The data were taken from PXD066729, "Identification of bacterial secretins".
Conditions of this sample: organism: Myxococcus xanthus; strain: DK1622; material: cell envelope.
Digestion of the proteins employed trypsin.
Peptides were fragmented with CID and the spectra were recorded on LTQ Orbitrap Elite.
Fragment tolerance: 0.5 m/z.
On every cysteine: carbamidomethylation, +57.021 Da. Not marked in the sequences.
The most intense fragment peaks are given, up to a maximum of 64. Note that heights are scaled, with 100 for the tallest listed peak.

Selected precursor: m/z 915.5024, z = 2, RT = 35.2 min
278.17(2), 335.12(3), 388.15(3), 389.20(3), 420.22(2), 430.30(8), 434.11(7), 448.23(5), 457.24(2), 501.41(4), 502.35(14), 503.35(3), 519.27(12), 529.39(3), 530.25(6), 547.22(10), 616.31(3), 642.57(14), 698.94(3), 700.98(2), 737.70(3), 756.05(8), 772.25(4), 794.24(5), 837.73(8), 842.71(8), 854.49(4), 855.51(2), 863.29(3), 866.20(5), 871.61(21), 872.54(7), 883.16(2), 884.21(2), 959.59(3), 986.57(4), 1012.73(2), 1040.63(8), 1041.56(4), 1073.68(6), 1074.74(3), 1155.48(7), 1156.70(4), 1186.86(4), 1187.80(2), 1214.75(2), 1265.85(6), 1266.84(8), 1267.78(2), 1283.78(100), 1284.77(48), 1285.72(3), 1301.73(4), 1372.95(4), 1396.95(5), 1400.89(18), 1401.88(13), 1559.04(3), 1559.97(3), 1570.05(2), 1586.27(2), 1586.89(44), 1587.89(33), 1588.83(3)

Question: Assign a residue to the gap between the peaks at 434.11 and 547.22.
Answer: Observed difference: 113.11. Matching residue: leucine or isoleucine (L/I). Residue mass: 113.08.

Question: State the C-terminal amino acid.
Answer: K, that is, lysine.

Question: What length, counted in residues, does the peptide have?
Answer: 16 residues long.

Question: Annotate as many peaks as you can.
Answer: y3 at 430.30, y7 at 871.61, y8 at 986.57, y9 at 1073.68, y11 at 1283.78, y11²⁺ at 642.57, y12 at 1396.95, y12²⁺ at 698.94, y13²⁺ at 756.05, y14²⁺ at 837.73, y15²⁺ at 866.20, b4 at 434.11, b5 at 547.22, b9 at 959.59, b11 at 1214.75, b12 at 1301.73, b13 at 1400.89, b14 at 1586.89, b15²⁺ at 842.71, y7-NH3 at 854.49, y11-H2O at 1265.85, y11-NH3 at 1266.84, b5-NH3 at 530.25, a5 at 519.27, y7-NH3+i at 855.51, y7+i at 872.54, y9+i at 1074.74, y11-NH3+i at 1267.78, y11+i at 1284.77, b13+i at 1401.88, b14+i at 1587.89

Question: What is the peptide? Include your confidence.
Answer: VGYNIPLSDRVSVWPK
Conf.: almost certain

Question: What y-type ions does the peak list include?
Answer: y3, y7, y8, y9, y11, y12, y13, y14 and y15.

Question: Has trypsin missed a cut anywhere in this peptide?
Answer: The number of missed sites is 1: after R10.